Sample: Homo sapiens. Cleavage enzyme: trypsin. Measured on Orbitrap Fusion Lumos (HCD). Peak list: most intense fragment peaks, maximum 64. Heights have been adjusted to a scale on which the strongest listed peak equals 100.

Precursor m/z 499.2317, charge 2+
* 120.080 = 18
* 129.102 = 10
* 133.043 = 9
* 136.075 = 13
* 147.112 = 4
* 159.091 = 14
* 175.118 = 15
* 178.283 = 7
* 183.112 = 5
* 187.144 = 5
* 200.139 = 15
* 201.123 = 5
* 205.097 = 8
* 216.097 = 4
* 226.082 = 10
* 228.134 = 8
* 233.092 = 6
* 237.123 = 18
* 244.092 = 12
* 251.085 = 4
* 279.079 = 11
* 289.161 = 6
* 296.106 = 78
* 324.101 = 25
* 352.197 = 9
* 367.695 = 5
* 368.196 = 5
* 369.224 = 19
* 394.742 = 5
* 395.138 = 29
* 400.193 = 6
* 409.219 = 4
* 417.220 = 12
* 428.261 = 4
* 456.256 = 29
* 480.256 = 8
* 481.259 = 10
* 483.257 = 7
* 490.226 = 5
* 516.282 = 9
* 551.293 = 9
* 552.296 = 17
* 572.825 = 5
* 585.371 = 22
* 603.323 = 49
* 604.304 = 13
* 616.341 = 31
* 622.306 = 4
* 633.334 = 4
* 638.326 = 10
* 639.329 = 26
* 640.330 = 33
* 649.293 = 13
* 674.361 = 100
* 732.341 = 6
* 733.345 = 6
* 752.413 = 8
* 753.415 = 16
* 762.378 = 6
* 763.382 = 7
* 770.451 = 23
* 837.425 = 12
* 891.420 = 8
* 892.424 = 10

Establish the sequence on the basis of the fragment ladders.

The precursor m/z of 499.2317 at charge 2+ translates to a neutral mass of 996.449 Da.

The y series is read from the C-terminus and starts from water plus a proton (19.018):
y1 175.118: +156.100 = R
y3 369.224: +194.106 = a gap consistent with P + P
y4 456.256: +87.032 = S
y5 603.323: +147.067 = F
y6 674.361: +71.038 = A
y7 837.425: +163.064 = Y
What is left from the last y ion to MH+: 160.03 = C(+57.02)

b ladder, starting at 1.007 for a proton, read from the N-terminus:
b2 324.101: +323.094 = perhaps C(+57.02) + Y (order unknown)
b3 395.138: +71.037 = A

The steps fix C(cam)YAFS{194.106}R, where a mass stands for residues that they leave open.

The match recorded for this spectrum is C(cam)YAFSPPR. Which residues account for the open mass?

- PP: calculated 194.106, observed 194.106
Calculated mass 996.449 Da; observed 996.449 Da.

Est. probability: 99%
Identified fragments: 175.118 y1 | 369.224 y3 | 456.256 y4 | 603.323 y5 | 674.361 y6 | 837.425 y7 | 324.101 b2 | 395.138 b3 | 352.197 y3-NH3 | 133.043 a1 | 296.106 a2 | 490.226 parent-H2O^2 | 120.080 F immonium | 136.075 Y immonium